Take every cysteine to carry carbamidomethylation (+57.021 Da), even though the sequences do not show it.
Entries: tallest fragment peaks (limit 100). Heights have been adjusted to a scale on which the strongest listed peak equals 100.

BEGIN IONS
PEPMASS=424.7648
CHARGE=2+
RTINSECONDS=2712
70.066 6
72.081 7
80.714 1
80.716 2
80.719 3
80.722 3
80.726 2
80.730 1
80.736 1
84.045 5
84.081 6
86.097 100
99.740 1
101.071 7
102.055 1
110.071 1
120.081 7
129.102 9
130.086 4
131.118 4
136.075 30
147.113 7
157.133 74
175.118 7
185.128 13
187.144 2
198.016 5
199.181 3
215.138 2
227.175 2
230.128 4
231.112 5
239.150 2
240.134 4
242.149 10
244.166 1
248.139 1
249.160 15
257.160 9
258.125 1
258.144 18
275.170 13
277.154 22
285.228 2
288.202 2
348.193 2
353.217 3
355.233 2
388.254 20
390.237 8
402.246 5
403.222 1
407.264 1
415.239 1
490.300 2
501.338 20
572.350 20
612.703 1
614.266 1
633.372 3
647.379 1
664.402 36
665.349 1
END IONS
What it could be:
  ALYLLQK	high
Elemental formula: C41H69N9O10
Matched intensity: 79%
Backbone bonds with an ion: 5 of 6
Protein match: DUF3800 domain-containing protein (G4LX23)
Position in protein: 54-60
Organism: Schistosoma mansoni
Measured neutral mass: 847.515 Da
Order taken from the database: A1-L2
Identified fragments: 86.097: immonium L/I | 157.133: a(2) | 664.402: y(5) | 136.075: immonium Y | 277.154: internal-LY | 501.338: y(4) | 388.254: y(3) | 258.144: y(2)-NH3 | 249.160: internal-LY-CO | 185.128: b(2) | 275.170: y(2) | 242.149: internal-LQ | 129.102: y(1)-H2O | 257.160: y(2)-H2O | 390.237: internal-LYL | 101.071: immonium Q | 147.113: y(1) | 84.081: immonium K-NH3 | 84.045: immonium Q-NH3 | 130.086: y(1)-NH3 | 199.181: internal-LL-CO | 355.233: internal-LLQ | 348.193: b(3) | 227.175: internal-LL | 647.379: y(5)-NH3

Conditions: Taxon: Schistosoma mansoni. Sample conditions: material: esophageal fragment of adult worm; time: adult, 45 days after mouse infection. The sample was digested using trypsin. The data come from Q Exactive HF.